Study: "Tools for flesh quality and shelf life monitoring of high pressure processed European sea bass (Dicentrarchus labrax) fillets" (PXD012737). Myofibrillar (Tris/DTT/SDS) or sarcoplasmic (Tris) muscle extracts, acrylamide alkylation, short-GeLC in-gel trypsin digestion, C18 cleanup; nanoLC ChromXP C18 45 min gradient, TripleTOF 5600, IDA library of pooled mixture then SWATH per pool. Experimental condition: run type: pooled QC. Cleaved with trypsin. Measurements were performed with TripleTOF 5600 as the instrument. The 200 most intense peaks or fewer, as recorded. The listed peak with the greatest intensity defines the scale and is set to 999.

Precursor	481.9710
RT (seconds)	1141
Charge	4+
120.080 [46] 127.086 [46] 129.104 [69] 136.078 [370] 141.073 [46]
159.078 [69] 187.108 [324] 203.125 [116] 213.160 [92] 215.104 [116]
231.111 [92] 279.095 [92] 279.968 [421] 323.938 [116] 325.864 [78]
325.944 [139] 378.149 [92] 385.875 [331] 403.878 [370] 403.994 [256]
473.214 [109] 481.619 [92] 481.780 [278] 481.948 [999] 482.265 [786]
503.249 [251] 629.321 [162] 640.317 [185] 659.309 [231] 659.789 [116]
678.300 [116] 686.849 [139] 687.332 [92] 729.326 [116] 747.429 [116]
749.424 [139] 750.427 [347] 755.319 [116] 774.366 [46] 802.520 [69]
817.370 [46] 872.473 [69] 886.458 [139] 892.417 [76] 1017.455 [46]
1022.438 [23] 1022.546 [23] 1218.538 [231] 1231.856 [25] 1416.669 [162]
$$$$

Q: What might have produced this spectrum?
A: YDVMVVYYHDHPGSSR (0.99)

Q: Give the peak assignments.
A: 136.08 Imm-Y; 279.10 b2; 503.25 y5; 640.32 y6; 659.31 y11++; 774.37 y13++; 892.42 y8; 1218.54 y10; 1416.67 y12